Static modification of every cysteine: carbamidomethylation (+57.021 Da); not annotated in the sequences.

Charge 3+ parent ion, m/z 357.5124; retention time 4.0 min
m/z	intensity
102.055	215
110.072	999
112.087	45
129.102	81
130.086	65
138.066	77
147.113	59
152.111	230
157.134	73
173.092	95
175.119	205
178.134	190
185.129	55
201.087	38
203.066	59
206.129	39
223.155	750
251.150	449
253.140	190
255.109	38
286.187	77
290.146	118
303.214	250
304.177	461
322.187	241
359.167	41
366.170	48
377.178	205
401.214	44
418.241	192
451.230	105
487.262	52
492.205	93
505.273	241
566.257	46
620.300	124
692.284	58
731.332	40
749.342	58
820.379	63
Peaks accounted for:
ion	m/z
y1	147.113
y2	303.214
y2 2+	152.111
y3	418.241
y4	505.273
y4 2+	253.140
y5	620.300
y6	749.342
y7	820.379
b2	251.150
b3	322.187
b4	451.230
b5	566.257
y1-H2O	129.102
y1-NH3	130.086
y2-NH3	286.187
y3-NH3	401.214
y4-H2O	487.262
y6-H2O	731.332
y6-H2O 2+	366.170
b3-H2O	304.177
a2	223.155
int(IA-CO)	157.134
int(AE-CO)	173.092
int(IA)	185.129
int(AE)	201.087
int(DS)	203.066
int(SDR)	359.167
Imm-E	102.055
Imm-H	110.072
Imm-R-NH3	112.087
Candidate: HIAEDSDRK
Assignment confidence: 99%
Molecular formula: C43H71N15O17 | Calculated mass: 1069.5152 Da | Intensity explained: 84% | Bonds covered: 7 of 8 | Protein match: Tropomyosin beta chain (Tpm2, P58774) | Residues: 153-161 | Residues whose order the peaks leave open: H1-I2

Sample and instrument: The sample material stems from Mus musculus. The protease here was trypsin. For these spectra the fragmentation method was HCD.